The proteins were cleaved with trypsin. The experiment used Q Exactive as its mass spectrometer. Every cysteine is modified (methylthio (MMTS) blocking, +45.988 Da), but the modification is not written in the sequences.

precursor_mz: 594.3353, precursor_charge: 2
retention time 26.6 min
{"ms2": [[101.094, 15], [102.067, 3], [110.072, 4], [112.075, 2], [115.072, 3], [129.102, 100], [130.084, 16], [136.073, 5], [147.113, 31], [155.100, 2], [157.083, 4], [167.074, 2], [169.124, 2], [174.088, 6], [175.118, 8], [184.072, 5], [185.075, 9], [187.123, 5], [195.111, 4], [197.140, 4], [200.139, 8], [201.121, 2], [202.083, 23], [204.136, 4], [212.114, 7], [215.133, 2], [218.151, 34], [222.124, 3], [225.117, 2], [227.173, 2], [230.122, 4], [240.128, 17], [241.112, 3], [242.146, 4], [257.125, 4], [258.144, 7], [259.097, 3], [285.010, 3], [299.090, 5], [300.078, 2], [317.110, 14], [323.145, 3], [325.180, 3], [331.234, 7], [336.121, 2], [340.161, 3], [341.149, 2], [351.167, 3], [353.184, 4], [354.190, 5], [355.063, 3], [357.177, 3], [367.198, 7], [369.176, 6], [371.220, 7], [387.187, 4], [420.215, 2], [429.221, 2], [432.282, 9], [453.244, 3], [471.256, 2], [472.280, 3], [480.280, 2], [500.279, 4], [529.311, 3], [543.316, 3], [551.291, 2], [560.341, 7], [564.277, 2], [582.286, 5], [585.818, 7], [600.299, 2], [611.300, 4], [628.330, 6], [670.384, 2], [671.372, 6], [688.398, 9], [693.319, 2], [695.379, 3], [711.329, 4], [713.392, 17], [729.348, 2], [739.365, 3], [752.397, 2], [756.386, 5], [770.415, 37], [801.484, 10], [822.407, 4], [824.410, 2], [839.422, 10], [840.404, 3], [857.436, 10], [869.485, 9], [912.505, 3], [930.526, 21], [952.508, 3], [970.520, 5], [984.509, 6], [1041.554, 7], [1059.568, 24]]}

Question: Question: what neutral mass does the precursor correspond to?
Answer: 1186.656 Da = 2 × (m/z − 1.00728).

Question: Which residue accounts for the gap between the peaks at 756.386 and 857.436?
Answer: Taking the difference yields 101.050, in agreement with threonine (T), residue mass 101.048.

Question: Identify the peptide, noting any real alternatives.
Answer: KEELQQTIAK
Estimated probability: 99%
Not ruled out: n/a

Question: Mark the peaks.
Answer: 147.113 is y1 +K | 218.151 is y2 +A | 331.234 is y3 +I | 432.282 is y4 +T | 560.341 is y5 +Q | 688.398 is y6 +Q | 801.484 is y7 +L | 930.526 is y8 +E | 1059.568 is y9 +E | 258.144 is b2 +KE | 387.187 is b3 +E | 628.330 is b5 +LQ | 756.386 is b6 +Q | 857.436 is b7 +T | 429.221 is b7²⁺ | 970.520 is b8 +I | 1041.554 is b9 +A | 129.102 is y1-H2O | 200.139 is y2-H2O | 201.121 is y2-NH3 | 543.316 is y5-NH3 | 670.384 is y6-H2O | 671.372 is y6-NH3 | 369.176 is b3-H2O | 611.300 is b5-NH3 | 739.365 is b6-NH3 | 839.422 is b7-H2O | 840.404 is b7-NH3 | 420.215 is b7-H2O²⁺ | 952.508 is b8-H2O | 585.818 is precursor-NH3²⁺ | 471.256 is int. LQQT

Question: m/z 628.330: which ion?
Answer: The peak at m/z 628.330 comes from b5, that is, the first 5 residues (KEELQ), charge 1+.

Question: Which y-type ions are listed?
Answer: y1, y2, y3, y4, y5, y6, y7, y8 and y9.